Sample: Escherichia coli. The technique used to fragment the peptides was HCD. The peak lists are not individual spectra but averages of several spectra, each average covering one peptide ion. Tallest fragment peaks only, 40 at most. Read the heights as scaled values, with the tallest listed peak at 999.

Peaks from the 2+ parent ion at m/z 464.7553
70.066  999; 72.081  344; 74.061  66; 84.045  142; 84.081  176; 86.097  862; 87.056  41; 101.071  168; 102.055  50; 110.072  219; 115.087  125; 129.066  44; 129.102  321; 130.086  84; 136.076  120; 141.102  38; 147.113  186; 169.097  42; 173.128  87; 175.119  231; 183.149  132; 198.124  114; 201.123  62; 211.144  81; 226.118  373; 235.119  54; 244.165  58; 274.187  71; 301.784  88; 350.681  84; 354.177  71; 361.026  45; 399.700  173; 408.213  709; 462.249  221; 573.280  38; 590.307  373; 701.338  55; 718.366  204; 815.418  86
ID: IPQQGMVR
Confidence: 0.99
Runners-up: none in contention
Monoisotopic mass: 927.4960 Da
Share of listed intensity explained: 73%
Bond coverage: 6 of 7
From protein: Phage shock protein C (pspC, P0AFN2)
Location: 13-20
Species: Escherichia coli
Order taken from the database: G5-M6
Marked peaks:
  70.066 imm(P)
  86.097 imm(L/I)
  408.213 y7++
  226.118 PQ internal
  590.307 y5
  72.081 imm(V)
  175.119 y1
  462.249 y4
  718.366 y6
  399.700 y7-NH3++
  101.071 imm(Q)
  84.045 imm(Q-NH3)
  183.149 a2
  198.124 PQ-CO internal
  815.418 y7
  211.144 b2
  274.187 y2
  354.177 PQQ internal
  701.338 y6-NH3
  573.280 y5-NH3